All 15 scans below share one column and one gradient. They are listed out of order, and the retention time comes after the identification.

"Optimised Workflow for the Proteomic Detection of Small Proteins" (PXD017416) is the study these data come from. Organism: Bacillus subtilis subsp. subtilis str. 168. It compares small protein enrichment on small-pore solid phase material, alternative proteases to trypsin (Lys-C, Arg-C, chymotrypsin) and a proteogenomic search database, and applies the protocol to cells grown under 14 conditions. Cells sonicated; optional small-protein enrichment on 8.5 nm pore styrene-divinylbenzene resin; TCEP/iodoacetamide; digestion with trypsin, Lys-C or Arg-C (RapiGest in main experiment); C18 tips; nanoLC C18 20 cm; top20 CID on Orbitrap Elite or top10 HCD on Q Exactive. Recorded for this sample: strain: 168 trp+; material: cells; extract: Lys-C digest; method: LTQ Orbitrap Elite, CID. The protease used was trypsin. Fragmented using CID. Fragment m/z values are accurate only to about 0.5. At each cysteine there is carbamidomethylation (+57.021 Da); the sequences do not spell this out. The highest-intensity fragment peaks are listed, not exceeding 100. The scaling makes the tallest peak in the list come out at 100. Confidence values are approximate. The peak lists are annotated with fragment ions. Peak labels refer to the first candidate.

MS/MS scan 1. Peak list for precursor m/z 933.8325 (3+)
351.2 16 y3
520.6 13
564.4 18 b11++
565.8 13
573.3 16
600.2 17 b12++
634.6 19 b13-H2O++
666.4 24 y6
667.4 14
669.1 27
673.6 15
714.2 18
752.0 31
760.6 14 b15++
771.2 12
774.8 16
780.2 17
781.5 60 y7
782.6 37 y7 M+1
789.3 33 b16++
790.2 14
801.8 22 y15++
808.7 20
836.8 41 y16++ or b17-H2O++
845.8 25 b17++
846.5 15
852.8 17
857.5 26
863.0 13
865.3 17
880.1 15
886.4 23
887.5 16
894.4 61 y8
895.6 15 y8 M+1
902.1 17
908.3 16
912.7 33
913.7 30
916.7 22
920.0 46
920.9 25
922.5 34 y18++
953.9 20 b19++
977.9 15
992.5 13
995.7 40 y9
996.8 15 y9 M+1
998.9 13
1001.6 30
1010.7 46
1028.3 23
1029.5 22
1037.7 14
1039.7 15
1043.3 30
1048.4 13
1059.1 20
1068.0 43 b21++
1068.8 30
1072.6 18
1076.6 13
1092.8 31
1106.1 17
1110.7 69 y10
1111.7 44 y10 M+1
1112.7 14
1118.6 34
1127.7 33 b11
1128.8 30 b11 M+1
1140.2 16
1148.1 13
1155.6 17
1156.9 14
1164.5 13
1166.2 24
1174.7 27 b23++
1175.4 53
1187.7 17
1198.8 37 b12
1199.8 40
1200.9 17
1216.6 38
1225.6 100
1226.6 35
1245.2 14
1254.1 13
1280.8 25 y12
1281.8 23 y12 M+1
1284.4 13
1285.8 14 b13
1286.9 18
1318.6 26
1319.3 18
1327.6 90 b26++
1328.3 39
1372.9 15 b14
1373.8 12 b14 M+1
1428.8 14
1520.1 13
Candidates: {"TIVTSEIGRAVASSFGLDTIDTLTGFK": 0.99}
Recorded at 151.7 min

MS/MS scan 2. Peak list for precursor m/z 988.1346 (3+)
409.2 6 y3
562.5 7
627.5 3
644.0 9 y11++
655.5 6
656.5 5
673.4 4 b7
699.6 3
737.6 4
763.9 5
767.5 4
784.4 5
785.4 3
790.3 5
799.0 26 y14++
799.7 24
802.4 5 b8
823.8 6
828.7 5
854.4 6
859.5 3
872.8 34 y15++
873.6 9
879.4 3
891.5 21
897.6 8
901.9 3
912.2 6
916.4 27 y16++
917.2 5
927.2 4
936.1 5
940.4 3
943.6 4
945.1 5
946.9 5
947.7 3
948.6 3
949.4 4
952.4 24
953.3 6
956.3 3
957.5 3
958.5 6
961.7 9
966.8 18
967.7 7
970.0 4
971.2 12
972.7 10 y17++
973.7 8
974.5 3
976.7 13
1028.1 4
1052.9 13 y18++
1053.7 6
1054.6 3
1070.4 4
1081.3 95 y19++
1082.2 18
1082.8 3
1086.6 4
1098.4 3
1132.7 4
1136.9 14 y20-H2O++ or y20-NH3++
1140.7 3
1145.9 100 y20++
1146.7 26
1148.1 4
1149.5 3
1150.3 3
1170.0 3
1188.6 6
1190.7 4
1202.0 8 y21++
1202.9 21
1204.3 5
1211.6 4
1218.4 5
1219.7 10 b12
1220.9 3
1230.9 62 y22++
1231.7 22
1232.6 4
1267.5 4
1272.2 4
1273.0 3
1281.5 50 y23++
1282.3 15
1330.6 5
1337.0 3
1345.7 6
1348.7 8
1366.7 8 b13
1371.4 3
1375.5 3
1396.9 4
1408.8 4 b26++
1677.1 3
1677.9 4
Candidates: {"SGEQTGIEGCLSFPNVYGDVTRADYVK": 0.99}
Recorded at 113.6 min

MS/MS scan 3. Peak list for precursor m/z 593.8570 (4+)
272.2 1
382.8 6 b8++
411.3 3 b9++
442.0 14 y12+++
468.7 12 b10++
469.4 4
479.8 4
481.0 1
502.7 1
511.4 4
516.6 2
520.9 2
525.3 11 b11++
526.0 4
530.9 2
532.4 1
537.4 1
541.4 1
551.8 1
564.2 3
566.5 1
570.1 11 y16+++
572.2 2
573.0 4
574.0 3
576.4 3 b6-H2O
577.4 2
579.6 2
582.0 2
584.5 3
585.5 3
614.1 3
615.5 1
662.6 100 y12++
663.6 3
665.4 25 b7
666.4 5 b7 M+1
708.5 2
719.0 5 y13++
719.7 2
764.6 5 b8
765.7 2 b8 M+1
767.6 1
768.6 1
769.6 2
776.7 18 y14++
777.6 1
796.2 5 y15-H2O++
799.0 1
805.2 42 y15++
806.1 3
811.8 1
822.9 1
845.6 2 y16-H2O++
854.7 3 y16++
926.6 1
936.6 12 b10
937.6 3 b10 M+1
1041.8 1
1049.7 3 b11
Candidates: {"TGPKPIAVGDLPVSVRGLVQQIK": 0.99}
Recorded at 102.4 min

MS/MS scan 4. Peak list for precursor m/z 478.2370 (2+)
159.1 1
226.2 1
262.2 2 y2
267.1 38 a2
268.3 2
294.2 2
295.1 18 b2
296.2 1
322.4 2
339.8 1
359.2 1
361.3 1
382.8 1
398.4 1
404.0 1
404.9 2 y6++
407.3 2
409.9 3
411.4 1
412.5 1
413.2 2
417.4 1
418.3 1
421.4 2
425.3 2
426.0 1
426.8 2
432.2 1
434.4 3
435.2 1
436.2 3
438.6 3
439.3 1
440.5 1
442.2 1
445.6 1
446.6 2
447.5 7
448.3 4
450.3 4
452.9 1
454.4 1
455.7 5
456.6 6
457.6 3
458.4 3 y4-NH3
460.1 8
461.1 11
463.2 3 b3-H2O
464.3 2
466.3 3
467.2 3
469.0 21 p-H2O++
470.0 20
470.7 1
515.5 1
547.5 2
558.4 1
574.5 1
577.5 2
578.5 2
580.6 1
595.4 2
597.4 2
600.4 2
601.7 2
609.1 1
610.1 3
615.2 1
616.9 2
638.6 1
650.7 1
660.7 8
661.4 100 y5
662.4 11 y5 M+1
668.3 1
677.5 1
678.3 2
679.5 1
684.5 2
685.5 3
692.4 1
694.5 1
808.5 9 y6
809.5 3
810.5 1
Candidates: {"FFWNVDK": 0.85}
Recorded at 88.8 min

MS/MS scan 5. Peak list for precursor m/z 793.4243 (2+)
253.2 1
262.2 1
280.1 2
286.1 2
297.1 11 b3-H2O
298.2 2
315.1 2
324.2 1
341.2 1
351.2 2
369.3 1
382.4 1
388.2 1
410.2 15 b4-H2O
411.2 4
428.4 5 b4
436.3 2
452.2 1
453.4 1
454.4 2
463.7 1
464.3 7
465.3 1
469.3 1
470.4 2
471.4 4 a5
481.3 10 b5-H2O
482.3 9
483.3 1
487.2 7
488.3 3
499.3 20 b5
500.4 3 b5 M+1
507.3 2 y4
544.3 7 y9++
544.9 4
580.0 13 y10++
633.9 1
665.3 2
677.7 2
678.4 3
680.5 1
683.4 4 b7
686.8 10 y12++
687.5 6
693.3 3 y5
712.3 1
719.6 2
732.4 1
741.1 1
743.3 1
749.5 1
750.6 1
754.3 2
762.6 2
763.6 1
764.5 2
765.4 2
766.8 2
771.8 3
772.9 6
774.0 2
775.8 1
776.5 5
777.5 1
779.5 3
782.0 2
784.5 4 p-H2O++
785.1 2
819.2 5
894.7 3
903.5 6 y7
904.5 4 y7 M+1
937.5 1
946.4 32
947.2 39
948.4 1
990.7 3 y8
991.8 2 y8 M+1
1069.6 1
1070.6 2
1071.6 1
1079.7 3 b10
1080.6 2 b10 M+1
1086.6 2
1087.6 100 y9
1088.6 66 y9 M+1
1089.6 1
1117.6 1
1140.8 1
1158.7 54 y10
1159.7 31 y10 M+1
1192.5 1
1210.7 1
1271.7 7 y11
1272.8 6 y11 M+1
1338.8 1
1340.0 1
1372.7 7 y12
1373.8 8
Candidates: {"NVTIAPSPLWMQTK": 0.99}
Recorded at 97.2 min

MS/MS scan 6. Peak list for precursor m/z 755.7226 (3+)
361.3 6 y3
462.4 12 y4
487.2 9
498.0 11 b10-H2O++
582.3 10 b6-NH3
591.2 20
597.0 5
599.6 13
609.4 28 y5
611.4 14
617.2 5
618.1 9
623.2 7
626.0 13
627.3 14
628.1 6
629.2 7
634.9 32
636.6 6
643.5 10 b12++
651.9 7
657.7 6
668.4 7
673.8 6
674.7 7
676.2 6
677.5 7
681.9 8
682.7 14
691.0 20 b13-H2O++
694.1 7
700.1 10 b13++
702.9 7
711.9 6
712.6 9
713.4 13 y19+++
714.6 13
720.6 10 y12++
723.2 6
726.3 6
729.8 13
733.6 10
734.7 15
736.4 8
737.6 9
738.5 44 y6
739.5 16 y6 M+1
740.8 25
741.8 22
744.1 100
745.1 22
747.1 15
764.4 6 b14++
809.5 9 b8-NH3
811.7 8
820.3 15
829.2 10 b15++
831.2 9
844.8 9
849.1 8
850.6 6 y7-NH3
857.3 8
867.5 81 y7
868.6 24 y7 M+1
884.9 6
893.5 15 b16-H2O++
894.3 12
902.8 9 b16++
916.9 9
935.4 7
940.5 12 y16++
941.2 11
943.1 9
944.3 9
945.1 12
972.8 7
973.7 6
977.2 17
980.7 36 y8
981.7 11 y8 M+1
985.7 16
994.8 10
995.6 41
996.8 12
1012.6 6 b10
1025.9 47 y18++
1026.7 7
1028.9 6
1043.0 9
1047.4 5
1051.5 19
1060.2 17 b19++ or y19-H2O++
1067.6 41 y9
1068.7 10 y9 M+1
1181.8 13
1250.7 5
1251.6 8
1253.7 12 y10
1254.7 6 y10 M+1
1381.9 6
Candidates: {"QSGLGRLNGEWSLEEFTTLK": 0.99}
Recorded at 111.0 min

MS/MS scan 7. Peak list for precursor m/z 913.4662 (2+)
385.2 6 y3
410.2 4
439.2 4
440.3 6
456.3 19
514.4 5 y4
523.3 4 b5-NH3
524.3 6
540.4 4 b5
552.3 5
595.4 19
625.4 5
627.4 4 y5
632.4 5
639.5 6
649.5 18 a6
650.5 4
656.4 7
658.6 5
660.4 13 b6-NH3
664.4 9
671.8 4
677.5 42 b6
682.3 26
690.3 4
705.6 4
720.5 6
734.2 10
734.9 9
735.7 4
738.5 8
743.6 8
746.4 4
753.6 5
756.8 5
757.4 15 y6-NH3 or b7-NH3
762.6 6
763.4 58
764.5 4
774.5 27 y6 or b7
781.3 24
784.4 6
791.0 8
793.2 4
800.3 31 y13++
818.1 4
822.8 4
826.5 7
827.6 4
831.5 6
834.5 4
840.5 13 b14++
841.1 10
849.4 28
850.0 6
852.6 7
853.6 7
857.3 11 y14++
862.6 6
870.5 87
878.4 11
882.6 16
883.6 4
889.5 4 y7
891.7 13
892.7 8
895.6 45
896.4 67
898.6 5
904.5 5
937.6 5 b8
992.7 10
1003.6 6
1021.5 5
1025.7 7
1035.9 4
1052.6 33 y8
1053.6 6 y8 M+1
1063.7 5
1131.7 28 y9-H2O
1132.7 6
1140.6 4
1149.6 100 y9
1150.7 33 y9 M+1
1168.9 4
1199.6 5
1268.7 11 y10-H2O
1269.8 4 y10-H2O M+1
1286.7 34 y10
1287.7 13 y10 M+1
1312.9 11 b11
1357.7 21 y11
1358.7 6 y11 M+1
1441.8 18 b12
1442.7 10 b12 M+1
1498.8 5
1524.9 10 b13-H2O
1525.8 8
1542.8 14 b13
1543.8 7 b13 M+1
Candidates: {"LNLQAHPYDFIETHK": 0.99}
Recorded at 74.5 min

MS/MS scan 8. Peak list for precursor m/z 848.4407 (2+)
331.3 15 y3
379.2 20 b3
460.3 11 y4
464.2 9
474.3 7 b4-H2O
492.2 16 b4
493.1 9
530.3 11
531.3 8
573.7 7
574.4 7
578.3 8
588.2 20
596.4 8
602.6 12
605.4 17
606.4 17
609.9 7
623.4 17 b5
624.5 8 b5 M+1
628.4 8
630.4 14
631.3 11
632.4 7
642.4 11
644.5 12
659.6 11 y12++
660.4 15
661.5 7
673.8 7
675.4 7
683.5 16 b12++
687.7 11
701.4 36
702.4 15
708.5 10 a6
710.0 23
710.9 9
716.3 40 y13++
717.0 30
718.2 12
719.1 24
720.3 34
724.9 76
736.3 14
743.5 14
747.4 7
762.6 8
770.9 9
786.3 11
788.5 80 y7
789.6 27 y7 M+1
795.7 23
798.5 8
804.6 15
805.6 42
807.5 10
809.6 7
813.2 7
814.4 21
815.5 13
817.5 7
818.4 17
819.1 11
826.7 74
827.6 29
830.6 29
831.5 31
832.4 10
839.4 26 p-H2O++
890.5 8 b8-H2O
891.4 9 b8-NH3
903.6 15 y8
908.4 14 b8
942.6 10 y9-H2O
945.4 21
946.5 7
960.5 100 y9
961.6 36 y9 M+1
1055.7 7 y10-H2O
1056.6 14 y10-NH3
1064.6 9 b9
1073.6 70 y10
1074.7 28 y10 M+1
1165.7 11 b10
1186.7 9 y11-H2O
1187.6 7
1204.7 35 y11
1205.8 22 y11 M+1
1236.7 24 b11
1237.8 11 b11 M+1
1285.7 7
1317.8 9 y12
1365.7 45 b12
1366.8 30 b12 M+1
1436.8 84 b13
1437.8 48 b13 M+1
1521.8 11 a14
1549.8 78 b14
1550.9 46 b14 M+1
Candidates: {"TYNLMIGDRTAEAIK": 0.99}
Recorded at 70.6 min

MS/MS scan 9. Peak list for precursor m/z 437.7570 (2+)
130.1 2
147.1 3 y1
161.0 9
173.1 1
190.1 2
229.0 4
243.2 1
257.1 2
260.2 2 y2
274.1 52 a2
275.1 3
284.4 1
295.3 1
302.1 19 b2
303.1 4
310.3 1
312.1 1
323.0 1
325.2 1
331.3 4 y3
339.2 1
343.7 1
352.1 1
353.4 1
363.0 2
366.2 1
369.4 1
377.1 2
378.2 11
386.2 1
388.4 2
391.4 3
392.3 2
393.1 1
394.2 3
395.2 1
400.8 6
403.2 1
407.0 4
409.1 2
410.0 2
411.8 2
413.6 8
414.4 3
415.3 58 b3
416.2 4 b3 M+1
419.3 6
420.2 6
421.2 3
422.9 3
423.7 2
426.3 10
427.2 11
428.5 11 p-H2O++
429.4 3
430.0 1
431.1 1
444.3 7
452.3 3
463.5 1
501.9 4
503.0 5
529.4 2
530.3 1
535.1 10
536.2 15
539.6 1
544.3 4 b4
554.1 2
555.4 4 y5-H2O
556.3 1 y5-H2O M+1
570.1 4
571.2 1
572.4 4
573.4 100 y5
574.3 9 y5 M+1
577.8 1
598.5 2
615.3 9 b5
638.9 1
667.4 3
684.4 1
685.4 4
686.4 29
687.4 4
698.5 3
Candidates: {"(+42.01)-MKLEALK": 0.85, "MK(+42.01)LEALK": 0.05}
Recorded at 92.7 min

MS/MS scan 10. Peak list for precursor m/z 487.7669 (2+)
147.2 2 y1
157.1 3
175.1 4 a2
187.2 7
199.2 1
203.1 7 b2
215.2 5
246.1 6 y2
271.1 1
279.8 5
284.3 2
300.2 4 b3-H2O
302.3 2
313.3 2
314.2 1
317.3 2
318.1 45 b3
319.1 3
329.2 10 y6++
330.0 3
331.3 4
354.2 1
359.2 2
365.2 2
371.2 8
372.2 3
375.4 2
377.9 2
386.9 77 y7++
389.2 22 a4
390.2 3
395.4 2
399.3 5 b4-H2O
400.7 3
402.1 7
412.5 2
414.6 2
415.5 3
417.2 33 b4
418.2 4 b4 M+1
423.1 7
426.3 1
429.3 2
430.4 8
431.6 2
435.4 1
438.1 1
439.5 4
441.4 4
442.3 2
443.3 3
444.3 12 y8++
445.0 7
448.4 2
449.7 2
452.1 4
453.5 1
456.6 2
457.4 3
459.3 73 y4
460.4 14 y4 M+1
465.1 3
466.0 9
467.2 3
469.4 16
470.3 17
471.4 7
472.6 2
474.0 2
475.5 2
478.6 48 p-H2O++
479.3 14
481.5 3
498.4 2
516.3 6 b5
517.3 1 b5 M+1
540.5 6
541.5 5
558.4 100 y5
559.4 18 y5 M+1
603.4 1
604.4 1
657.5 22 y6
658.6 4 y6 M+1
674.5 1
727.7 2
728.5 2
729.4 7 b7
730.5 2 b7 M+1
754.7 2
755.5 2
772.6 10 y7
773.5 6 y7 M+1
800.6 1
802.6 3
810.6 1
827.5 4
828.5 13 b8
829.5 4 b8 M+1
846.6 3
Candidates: {"SDDVVGRVK": 0.99}
Recorded at 18.8 min

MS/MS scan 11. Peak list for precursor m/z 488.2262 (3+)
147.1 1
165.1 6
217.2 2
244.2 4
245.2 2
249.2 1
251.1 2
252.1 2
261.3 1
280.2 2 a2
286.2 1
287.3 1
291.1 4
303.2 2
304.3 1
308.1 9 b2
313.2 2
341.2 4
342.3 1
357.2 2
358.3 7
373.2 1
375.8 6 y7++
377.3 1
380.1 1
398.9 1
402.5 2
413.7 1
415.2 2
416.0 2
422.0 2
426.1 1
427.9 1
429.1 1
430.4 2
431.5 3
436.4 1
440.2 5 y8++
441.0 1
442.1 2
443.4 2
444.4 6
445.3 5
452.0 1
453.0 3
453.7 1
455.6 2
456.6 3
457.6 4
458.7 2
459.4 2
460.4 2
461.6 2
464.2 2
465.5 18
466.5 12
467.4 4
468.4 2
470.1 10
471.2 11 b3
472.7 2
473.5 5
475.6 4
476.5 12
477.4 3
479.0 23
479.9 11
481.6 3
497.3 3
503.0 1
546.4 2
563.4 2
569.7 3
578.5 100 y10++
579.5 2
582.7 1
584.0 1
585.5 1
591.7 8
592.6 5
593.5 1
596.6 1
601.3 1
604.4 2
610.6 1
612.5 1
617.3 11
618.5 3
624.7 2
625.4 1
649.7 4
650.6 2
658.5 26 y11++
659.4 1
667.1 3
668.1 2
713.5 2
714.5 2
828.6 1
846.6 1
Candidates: {"FCYLESGRSSEK": 0.98}
Recorded at 32.8 min

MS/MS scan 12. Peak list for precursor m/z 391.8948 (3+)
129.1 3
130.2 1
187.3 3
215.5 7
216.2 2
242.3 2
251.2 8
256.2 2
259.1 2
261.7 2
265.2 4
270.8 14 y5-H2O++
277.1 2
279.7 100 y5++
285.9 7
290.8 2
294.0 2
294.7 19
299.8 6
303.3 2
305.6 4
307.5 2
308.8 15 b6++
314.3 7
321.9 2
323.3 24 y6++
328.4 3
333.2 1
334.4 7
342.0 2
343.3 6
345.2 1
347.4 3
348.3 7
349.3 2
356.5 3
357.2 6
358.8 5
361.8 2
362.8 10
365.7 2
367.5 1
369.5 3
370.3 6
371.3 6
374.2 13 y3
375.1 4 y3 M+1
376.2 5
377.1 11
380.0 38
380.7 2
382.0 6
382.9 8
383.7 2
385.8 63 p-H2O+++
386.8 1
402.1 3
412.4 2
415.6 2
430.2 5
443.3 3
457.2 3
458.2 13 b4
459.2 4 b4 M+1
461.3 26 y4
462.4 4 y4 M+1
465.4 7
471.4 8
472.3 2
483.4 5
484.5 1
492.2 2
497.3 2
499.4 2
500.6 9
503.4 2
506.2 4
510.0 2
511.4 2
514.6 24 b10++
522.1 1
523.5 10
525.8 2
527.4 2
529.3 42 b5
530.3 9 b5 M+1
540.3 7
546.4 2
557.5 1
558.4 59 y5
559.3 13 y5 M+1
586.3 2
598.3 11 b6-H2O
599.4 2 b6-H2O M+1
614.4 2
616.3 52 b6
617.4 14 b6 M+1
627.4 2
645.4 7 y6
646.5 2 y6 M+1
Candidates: {"SRTIASPSARK": 0.99}
Recorded at 8.2 min

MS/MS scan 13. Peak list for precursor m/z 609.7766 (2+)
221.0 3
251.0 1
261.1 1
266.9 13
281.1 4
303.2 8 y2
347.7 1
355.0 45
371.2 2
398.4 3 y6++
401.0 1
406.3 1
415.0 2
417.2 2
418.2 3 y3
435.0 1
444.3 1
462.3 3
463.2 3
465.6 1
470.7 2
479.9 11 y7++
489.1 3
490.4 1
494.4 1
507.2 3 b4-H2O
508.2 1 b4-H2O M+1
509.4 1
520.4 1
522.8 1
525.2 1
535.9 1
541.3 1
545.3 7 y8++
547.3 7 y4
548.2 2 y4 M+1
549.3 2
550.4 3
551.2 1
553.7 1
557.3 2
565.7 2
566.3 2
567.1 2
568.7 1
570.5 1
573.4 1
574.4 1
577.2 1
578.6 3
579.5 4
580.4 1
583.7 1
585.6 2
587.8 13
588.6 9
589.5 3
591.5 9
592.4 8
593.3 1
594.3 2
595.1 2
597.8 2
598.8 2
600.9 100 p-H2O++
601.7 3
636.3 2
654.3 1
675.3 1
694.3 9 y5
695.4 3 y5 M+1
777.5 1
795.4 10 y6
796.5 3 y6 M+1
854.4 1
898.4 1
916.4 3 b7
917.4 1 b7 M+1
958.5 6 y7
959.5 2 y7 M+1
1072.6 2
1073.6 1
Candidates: {"EMYTFEDRK": 0.99}
Recorded at 39.4 min

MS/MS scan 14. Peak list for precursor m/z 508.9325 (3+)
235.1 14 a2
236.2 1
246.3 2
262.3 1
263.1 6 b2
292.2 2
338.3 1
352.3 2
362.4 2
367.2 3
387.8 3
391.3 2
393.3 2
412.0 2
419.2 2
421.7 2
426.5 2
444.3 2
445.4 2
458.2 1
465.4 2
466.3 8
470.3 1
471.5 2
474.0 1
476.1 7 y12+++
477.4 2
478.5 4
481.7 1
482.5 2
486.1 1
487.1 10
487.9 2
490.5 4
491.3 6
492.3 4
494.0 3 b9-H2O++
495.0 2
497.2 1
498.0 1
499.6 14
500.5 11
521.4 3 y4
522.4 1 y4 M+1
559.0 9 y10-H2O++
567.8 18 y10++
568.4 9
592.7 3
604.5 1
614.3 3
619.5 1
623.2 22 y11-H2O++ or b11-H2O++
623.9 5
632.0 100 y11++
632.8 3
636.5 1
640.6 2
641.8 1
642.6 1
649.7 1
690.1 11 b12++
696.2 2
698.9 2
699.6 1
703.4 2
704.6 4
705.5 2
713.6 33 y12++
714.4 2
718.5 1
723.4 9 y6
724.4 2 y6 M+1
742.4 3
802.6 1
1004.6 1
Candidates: {"VYQGRVVSDKMDK": 0.99}
Recorded at 18.3 min

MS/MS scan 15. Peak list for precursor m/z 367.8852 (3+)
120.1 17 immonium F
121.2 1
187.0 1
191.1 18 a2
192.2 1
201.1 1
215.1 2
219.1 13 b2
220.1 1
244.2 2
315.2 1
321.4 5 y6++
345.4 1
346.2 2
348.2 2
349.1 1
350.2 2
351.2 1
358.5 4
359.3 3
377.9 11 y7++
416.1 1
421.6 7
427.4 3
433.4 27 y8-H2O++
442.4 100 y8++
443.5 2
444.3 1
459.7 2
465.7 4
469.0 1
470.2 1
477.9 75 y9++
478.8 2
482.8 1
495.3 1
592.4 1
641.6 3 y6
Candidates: {"FAELGARIPK": 0.99}
Recorded at 50.1 min